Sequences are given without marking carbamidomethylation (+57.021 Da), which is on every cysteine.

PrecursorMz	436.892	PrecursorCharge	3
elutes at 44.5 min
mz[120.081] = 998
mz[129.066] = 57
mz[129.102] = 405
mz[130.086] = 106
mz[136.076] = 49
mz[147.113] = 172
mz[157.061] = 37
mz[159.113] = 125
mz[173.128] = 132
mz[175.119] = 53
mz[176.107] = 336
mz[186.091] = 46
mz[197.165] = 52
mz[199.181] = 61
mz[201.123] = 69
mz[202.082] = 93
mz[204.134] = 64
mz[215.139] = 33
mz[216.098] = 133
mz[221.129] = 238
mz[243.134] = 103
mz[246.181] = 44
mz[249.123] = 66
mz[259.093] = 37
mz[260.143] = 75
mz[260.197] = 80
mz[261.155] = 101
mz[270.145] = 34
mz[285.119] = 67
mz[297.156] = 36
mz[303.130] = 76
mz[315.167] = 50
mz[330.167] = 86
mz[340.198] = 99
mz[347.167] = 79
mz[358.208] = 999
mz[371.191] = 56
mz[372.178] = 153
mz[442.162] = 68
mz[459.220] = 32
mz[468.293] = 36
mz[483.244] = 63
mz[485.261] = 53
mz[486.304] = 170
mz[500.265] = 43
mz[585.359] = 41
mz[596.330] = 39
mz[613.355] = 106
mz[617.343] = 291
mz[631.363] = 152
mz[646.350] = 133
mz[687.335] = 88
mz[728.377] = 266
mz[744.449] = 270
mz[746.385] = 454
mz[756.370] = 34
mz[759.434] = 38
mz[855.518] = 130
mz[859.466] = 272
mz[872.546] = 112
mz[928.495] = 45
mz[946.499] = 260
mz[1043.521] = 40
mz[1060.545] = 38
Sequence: FTNSLEMKPGGK, probability 0.99
Formula: C57H93N15O18S | Theoretical neutral mass: 1307.6544 Da | Explained intensity: 69% | Bond coverage: 10 of 11 | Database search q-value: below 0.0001 | Residues the ladder does not order: F1-T2
Fragment matches: 358.21 y(4), 120.08 imm F, 746.39 y(7), 129.10 y(1)-H2O, 617.34 y(6), 859.47 y(8), 728.38 y(7)-H2O, 946.50 y(9), 221.13 a(2), 147.11 y(1), 486.30 y(5), 216.10 internal TN, 173.13 internal SL-CO, 130.09 y(1)-NH3, 243.13 internal LE, 261.16 y(3), 340.20 y(4)-H2O, 202.08 internal NS, 330.17 internal SLE, 303.13 internal TNS, 260.14 internal MK, 201.12 internal SL, 285.12 internal TNS-H2O, 249.12 b(2), 204.13 y(2), 315.17 internal NSL, 928.50 y(9)-H2O, 1043.52 y(10)-NH3, 1060.55 y(10), 297.16 internal NSL-H2O, 215.14 internal LE-CO

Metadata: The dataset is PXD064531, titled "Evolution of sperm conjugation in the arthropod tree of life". Peptides were generated by digestion with trypsin. What were the spectra measured on? Orbitrap Fusion Lumos.